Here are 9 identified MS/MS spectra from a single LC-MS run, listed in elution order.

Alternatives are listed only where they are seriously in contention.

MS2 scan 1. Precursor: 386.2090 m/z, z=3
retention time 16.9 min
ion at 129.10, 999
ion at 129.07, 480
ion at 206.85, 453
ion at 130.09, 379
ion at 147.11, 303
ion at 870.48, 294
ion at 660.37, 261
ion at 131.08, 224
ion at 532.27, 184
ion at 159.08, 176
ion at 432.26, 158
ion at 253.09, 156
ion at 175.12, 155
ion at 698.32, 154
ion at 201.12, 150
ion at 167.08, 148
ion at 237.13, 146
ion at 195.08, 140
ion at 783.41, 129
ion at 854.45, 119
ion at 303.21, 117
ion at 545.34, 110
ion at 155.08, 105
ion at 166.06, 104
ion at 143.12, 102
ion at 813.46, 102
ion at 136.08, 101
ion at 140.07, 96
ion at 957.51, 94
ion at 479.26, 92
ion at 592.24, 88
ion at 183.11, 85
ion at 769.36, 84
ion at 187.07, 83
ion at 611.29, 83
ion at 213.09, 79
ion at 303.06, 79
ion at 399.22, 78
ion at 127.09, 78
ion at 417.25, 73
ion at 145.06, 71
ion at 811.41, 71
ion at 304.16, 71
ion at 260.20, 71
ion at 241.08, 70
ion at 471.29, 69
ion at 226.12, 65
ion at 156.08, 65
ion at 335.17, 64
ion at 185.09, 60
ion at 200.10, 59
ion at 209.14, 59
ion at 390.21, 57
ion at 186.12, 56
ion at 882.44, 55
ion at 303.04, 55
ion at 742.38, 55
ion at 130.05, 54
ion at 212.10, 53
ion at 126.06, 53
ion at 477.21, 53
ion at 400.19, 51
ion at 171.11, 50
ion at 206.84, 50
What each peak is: b2 (129.07), y1-H2O (129.10), y1-NH3 (130.09), y1 (147.11), b3 (200.10), y2 (260.20), GGER internal (400.19), y4 (471.29), y9(2+) (479.26), y7 (813.46), y8 (870.48), y9 (957.51)
Possible identities:
1. GAASGGERPNLK: 99%
Share of listed intensity explained: 35%
Termini: one end was not made by the enzyme
Order taken from the database: G1-A2, G6-R8, P9-N10

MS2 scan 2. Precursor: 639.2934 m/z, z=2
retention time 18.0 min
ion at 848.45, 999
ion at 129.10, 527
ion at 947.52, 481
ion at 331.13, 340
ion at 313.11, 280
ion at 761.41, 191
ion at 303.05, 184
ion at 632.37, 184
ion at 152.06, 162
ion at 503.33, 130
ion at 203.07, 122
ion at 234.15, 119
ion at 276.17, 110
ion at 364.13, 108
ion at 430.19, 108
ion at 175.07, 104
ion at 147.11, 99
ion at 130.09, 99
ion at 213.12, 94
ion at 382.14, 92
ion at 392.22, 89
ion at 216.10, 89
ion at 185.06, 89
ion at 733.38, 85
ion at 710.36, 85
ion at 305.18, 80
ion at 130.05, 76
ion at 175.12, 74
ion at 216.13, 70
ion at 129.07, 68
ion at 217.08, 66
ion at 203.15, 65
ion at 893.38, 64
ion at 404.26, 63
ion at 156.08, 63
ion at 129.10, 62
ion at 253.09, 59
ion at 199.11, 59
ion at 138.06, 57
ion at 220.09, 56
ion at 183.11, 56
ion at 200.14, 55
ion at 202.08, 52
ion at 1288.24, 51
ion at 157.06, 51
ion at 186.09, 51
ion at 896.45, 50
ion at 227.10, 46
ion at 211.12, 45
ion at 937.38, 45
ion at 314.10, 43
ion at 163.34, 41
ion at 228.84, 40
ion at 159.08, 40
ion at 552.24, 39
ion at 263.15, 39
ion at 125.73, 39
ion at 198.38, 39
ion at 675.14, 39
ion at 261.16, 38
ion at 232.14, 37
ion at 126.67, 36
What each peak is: y1-H2O (129.10), y1-NH3 (130.09), y1 (147.11), y2-H2O (216.13), a2 (217.08), y2 (234.15), y3 (305.18), b3-H2O (364.13), b3 (382.14), y4 (392.22), y7 (733.38), y8 (896.45)
Possible identities:
1. EDHYNNLSASK: 90%
Share of listed intensity explained: 21%
Species: Homo sapiens
Termini: one end was not made by the enzyme
Order taken from the database: E1-H3, N5-L7

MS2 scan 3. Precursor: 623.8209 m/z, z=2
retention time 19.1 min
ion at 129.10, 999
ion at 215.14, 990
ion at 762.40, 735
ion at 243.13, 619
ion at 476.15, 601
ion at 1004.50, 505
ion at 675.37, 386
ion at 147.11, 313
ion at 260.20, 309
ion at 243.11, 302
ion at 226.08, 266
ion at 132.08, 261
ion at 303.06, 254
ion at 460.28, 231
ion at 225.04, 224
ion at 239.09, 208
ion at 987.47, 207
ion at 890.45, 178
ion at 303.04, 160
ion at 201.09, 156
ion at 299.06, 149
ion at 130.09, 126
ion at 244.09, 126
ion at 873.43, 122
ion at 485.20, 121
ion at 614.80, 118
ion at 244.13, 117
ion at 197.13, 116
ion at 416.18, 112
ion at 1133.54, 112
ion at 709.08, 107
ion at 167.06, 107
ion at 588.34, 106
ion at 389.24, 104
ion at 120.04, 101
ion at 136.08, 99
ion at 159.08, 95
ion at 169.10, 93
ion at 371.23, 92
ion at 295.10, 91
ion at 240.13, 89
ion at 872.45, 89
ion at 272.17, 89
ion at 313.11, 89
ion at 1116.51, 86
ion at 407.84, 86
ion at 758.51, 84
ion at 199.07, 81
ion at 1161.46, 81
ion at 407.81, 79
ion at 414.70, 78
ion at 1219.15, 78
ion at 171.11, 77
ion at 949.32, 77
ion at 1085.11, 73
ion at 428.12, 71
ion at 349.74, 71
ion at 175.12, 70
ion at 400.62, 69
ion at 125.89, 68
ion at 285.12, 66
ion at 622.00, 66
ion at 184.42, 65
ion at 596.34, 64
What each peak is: y1-H2O (129.10), y1-NH3 (130.09), y1 (147.11), AE internal (201.09), a2 (215.14), EN-H2O internal (226.08), NQ internal (243.11), b2 (243.13), EN internal (244.09), y2 (260.20), y3-H2O (371.23), y3 (389.24), SQAE internal (416.18), y4 (460.28), y5 (588.34), y6 (675.37), y7 (762.40), y8-H2O (872.45), y8-NH3 (873.43), y8 (890.45), y9-NH3 (987.47), y9 (1004.50), y10-NH3 (1116.51), y10 (1133.54)
Possible identities:
1. LENQSSQAELK: 99%
Share of listed intensity explained: 61%
Species: Homo sapiens
Termini: one end was not made by the enzyme
Order taken from the database: none

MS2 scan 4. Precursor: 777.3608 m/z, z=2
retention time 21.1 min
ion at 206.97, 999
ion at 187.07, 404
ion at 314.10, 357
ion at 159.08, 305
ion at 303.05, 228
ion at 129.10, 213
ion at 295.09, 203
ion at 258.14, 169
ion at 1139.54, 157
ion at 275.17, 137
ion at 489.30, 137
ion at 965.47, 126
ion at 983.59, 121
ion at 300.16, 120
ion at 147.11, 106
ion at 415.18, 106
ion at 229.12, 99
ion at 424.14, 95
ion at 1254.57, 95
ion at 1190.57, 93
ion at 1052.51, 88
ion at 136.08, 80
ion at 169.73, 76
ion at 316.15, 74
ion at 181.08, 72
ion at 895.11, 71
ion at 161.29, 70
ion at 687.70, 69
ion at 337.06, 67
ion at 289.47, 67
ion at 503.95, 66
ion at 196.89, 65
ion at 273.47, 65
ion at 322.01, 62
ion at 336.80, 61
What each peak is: y1-H2O (129.10), y1 (147.11), a2 (159.08), b2 (187.07), y2-NH3 (258.14), y2 (275.17), b3 (300.16), LDS internal (316.15), b4 (415.18), y4 (489.30), y8 (965.47), y9 (1052.51), y10 (1139.54), y11-CH4SO (1190.57), y11 (1254.57)
Possible identities:
1. DALDSSNSM(+15.99)QTIQK: 99%
Share of listed intensity explained: 44%
Species: Homo sapiens
Termini: one end was not made by the enzyme
Order taken from the database: D1-A2, N7-Q10, T11-I12

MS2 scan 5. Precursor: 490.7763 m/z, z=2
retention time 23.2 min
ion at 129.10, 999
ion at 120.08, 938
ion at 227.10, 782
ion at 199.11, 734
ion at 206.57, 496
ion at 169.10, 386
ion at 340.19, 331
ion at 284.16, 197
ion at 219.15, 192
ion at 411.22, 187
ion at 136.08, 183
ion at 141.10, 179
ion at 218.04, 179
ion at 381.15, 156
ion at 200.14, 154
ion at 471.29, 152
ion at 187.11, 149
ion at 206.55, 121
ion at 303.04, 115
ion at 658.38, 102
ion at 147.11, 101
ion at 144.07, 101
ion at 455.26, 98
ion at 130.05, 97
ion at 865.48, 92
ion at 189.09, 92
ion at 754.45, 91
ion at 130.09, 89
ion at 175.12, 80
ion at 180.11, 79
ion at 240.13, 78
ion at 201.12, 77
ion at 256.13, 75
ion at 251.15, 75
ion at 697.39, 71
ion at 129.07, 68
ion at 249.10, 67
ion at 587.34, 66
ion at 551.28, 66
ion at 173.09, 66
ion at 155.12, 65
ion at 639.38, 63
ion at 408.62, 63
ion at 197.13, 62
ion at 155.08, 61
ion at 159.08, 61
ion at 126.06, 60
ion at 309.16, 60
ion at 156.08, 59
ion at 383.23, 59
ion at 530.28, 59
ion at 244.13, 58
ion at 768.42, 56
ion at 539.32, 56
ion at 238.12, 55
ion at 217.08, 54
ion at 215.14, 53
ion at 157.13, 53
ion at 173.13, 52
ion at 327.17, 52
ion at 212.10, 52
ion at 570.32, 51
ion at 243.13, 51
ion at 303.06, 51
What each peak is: y2-H2O (169.10), y2 (187.11), a2 (199.11), b2 (227.10), SAP-H2O internal (238.12), APA internal (240.13), SAP internal (256.13), y3 (284.16), SAPA internal (327.17), b3 (340.19), a4 (383.23), b4 (411.22), b5 (539.32), y6 (570.32), b7 (697.39), y8 (754.45), b9 (865.48)
Possible identities:
1. PELAKSAPAP: 99%
Share of listed intensity explained: 35%
Species: Homo sapiens
Termini: one end was not made by the enzyme
Order taken from the database: P1-E2, S6-A7

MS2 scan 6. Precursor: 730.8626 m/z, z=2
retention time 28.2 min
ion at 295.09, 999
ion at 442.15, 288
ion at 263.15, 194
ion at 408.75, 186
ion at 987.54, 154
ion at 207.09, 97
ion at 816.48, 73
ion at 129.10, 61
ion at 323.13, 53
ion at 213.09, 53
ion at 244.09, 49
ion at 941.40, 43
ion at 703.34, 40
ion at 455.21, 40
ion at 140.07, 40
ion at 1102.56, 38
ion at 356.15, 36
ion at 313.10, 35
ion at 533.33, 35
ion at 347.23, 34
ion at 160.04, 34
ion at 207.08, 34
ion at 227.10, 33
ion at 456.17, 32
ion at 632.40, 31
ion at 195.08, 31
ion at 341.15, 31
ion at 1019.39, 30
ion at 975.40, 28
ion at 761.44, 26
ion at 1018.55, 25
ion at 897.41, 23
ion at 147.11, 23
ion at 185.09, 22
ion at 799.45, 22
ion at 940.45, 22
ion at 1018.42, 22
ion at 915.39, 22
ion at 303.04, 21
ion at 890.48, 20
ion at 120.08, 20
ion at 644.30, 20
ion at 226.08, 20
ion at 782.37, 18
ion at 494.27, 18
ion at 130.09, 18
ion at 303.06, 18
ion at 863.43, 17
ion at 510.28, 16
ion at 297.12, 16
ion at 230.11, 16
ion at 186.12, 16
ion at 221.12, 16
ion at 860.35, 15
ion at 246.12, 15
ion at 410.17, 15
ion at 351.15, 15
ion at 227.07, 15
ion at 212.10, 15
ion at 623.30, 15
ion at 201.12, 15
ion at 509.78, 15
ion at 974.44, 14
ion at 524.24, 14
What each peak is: y1-H2O (129.10), y1-NH3 (130.09), y1 (147.11), b2-H2O (213.09), b3-H2O (341.15), y3 (347.23), b4-H2O (456.17), y9(2+) (494.27), y5 (533.33), y6 (632.40), y7 (761.44), y8 (890.48), y9 (987.54), y10 (1102.56)
Possible identities:
1. ETQDPEEVSVTVK: 90%
Share of listed intensity explained: 16%
Species: Homo sapiens
Termini: one end was not made by the enzyme
Order taken from the database: E1-Q3, S9-V10, T11-V12

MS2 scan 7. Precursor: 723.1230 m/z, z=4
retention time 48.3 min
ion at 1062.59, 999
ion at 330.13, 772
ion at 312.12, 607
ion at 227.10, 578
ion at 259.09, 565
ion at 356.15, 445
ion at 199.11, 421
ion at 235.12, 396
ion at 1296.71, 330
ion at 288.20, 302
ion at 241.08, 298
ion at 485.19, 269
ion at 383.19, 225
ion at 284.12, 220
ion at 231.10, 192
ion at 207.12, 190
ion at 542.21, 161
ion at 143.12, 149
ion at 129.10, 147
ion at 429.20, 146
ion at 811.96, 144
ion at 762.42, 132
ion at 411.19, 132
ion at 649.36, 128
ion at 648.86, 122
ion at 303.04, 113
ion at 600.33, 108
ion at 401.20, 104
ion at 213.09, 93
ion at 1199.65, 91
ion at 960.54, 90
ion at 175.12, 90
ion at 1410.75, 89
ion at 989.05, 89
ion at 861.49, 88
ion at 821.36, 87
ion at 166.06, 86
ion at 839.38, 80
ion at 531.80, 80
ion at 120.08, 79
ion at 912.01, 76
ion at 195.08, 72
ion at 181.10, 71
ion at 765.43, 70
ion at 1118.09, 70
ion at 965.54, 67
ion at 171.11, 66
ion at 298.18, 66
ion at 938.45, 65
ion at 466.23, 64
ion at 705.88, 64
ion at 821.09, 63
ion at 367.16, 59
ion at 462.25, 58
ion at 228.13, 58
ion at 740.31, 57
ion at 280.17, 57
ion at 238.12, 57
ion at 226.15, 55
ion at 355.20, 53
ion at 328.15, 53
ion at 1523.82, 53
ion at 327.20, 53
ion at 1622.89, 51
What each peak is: AV-CO internal (143.12), AV internal (171.11), y1 (175.12), PT-H2O internal (181.10), PT internal (199.11), PH-CO internal (207.12), PE internal (227.10), LN internal (228.13), a2 (231.10), PH internal (235.12), b2-H2O (241.08), b2 (259.09), PTV-H2O internal (280.17), EGP internal (284.12), y2 (288.20), PTV internal (298.18), b3-H2O (312.12), VLN internal (327.20), b3 (330.13), GPTV internal (355.20), PEE internal (356.15), a4 (401.20), b4-H2O (411.19), b4 (429.20), LNPH internal (462.25), PEEE internal (485.19), y9(2+) (531.80), PEEEG internal (542.21), y10(2+) (600.33), y11(2+) (648.86), y11(2+)+i (649.36), y12(2+) (705.88), y13(2+) (762.42), y6 (765.43), y14(2+) (811.96), y22(3+) (821.09), y15(2+) (861.49), y16(2+) (912.01), y17(2+) (960.54), y8 (965.54), y18(2+) (989.05), y9 (1062.59), y20(2+) (1118.09), y10 (1199.65), y11 (1296.71), y12 (1410.75), y13 (1523.82), y14 (1622.89)
Possible identities:
1. EEAVPEEEGPTVVLNPHPSLGYKEIR: 99%
Share of listed intensity explained: 87%
Species: Homo sapiens
Termini: one end was not made by the enzyme
Order taken from the database: P5-E6, S19-L20, G21-E24

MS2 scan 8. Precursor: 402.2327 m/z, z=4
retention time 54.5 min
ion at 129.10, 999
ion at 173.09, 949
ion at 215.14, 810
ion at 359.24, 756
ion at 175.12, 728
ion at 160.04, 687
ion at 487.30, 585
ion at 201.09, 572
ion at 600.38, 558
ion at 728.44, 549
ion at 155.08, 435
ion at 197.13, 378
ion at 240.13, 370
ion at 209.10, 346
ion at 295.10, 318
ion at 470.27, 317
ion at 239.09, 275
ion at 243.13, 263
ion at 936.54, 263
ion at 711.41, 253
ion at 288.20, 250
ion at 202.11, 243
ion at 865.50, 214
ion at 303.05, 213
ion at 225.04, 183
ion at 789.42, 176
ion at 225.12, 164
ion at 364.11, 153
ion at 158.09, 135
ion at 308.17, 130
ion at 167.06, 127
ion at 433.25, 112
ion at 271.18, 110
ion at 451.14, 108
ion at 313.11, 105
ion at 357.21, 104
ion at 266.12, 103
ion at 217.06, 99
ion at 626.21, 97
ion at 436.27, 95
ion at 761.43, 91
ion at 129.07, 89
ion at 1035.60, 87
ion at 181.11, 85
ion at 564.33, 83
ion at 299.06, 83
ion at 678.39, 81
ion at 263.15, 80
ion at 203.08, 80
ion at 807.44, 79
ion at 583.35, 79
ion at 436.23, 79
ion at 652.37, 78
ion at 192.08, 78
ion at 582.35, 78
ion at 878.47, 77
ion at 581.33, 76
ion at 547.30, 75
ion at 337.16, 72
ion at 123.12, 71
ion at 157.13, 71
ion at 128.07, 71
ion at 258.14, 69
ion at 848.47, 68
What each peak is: y1-NH3 (158.09), a2 (173.09), y1 (175.12), AH-CO internal (181.11), b2 (201.09), AH internal (209.10), EL-CO internal (215.14), EL-H2O internal (225.12), EK-H2O internal (240.13), EL internal (243.13), EK internal (258.14), HQ internal (266.12), y2-NH3 (271.18), y2 (288.20), VAH internal (308.17), AHQ internal (337.16), EKV internal (357.21), y3 (359.24), y7(2+) (433.25), VAHQ internal (436.23), KVAH internal (436.27), y4-NH3 (470.27), y4 (487.30), y10(2+) (582.35), y5-NH3 (583.35), y5 (600.38), b6-H2O (652.37), y6-NH3 (711.41), y6 (728.44), y7-NH3 (848.47), y7 (865.50), b8 (878.47), y8 (936.54), y9 (1035.60)
Possible identities:
1. AELEKVAHQLQALR: 99%
Share of listed intensity explained: 62%
Species: Homo sapiens
Termini: one end was not made by the enzyme
Order taken from the database: A1-E2, L3-E4

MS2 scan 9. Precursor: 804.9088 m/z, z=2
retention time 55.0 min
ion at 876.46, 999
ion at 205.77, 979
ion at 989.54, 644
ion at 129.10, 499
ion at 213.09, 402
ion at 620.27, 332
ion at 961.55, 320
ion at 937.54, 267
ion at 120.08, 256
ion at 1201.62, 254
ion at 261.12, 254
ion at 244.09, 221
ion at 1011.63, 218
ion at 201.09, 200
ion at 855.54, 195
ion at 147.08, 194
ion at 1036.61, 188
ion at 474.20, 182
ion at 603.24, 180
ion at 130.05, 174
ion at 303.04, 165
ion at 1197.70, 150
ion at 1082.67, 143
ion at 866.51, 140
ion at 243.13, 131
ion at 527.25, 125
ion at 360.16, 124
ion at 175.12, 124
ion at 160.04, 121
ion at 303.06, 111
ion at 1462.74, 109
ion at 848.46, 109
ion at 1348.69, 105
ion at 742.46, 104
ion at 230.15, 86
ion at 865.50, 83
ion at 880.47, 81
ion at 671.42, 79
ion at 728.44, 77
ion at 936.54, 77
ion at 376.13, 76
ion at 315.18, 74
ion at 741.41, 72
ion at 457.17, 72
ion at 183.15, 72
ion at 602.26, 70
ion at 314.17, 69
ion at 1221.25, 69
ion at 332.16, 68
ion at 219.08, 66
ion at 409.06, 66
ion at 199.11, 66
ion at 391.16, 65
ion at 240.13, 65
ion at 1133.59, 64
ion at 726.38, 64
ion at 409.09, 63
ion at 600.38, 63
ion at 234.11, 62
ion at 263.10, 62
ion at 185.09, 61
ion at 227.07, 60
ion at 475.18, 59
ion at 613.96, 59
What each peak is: immonium F (120.08), y1-NH3 (130.05), y1 (147.08), y2-NH3 (244.09), y2 (261.12), b3 (315.18), PDF internal (360.16), y3-NH3 (391.16), PDFN internal (474.20), y5-H2O (602.26), y5-NH3 (603.24), y5 (620.27), a8 (848.46), b8 (876.46), a9 (961.55), b9 (989.54), b11 (1201.62), b12 (1348.69), b13 (1462.74)
Possible identities:
1. TGRFLATEIPDFNQ: 90%
Share of listed intensity explained: 43%
Species: Homo sapiens
Termini: one end was not made by the enzyme
Order taken from the database: T1-R3, F4-E8, P10-D11

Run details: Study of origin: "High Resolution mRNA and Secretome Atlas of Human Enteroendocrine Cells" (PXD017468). Biological source: Homo sapiens. Conditioned medium collected 24 h after 10 µM forskolin stimulation; 10 kDa filtrate peptides desalted by C18 and SCX STAGE tips; nano-LC on Poroshell C18 (95 min gradient), Orbitrap HF-X, data-dependent top-15 HCD. Recorded for this sample: material: organoid conditioned medium; treatment: forskolin; dose: 10 µM; time: 24 h secretion after 5 days differentiation; extract: 10 kDa filtrate, endogenous peptides. Proteins were subjected to digestion with trypsin. Ion dissociation was performed by HCD.